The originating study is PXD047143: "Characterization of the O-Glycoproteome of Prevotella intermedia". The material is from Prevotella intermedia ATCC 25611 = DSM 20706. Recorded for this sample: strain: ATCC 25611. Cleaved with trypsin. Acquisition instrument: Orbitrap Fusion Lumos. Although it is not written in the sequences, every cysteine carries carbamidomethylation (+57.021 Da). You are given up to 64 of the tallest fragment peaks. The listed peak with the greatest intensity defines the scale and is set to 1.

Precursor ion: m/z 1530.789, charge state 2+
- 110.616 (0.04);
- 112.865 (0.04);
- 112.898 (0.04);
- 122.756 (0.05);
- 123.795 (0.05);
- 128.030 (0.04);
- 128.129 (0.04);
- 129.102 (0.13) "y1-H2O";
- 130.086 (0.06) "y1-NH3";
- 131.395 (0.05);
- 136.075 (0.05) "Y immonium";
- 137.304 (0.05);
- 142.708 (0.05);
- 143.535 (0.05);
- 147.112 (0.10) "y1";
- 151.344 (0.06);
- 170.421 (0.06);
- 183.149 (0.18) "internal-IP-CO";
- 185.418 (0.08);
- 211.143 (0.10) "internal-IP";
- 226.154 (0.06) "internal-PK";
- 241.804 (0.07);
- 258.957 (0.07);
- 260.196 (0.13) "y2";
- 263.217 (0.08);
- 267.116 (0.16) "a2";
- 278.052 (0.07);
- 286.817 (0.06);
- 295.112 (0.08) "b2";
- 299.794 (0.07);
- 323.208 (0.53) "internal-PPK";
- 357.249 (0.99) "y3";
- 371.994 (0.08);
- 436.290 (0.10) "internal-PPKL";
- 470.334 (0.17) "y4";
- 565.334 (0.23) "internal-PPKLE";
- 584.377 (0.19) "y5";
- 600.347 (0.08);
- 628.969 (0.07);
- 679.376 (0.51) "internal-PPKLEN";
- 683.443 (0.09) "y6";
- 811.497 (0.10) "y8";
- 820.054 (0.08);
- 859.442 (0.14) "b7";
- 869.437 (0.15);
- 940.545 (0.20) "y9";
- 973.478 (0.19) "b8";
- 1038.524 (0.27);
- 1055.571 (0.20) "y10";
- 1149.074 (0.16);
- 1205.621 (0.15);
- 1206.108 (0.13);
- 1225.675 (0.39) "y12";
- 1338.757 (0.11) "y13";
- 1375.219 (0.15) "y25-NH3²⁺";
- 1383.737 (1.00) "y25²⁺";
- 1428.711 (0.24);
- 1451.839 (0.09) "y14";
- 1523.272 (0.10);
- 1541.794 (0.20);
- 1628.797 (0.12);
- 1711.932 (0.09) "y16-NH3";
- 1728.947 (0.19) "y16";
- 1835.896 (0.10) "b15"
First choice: YMPPKLENPFDNYIIGLDEGAVNIPLK
Confidence: toss-up, 50%
Other possibilities: YMPPKLENPFDNYILGLDEGAVNIPLK - toss-up, 50%